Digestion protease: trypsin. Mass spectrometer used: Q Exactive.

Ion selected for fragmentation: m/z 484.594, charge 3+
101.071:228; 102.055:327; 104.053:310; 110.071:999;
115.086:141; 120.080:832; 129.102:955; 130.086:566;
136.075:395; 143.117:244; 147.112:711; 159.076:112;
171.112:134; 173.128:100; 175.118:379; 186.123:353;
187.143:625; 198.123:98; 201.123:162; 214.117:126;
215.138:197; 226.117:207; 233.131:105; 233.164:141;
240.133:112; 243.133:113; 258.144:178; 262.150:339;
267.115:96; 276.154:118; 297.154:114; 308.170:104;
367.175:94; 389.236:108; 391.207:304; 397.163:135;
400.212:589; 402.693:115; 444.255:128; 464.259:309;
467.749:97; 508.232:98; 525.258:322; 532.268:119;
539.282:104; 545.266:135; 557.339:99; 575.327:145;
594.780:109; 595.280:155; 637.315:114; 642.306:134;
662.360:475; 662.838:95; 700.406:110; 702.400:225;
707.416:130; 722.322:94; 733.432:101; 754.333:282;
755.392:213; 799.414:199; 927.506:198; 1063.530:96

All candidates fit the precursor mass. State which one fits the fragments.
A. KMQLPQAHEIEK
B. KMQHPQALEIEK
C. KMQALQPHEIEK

Answer: B

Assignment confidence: 99%
Fragment annotation:
147.11  y1
276.15  y2
389.24  y3
702.40  y6
927.51  y8
464.26  y8++
525.26  b4
467.75  b8++
1063.53  b9
532.27  b9++
129.10  y1-H2O
130.09  y1-NH3
258.14  y2-H2O
508.23  b4-NH3
367.18  b6-NH3++
402.69  b7-NH3++
297.15  internal PQA
397.16  internal MQH
539.28  internal PQALE
101.07  Q immonium
102.06  E immonium
104.05  M immonium
110.07  H immonium